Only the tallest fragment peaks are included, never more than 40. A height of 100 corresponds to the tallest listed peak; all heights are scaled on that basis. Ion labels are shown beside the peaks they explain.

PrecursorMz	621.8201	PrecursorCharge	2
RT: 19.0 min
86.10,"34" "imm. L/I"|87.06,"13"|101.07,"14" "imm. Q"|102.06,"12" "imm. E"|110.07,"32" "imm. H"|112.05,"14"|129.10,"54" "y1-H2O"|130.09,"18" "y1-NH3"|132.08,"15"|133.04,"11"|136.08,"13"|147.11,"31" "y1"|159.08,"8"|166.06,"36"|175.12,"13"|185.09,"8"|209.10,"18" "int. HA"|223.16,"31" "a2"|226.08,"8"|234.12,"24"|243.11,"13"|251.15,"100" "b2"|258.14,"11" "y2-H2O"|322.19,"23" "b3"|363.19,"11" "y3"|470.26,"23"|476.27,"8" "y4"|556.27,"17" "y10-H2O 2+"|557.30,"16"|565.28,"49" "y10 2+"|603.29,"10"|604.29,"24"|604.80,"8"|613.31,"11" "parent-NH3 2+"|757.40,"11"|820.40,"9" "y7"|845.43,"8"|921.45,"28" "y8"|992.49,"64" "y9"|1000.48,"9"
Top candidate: LHATESQLSEK, 99%
PTMs: none; Elemental formula: C52H87N15O20; Theoretical neutral mass: 1241.6252 Da; Mass error: +0.4 ppm; Share of listed intensity explained: 67%; Protein: Coiled-coil protein (GL50803_0021662, A0A644F1Y2); Observed mass: 1241.626 Da

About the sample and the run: Taxonomy: Giardia lamblia ATCC 50803. Sample conditions: material: trophozoite cells; medium: TYI-S-33; strain: WB-C6; genotype: parental, metronidazole sensitive. Proteins were digested with trypsin. Instrument: Q Exactive Plus; fragmentation: HCD.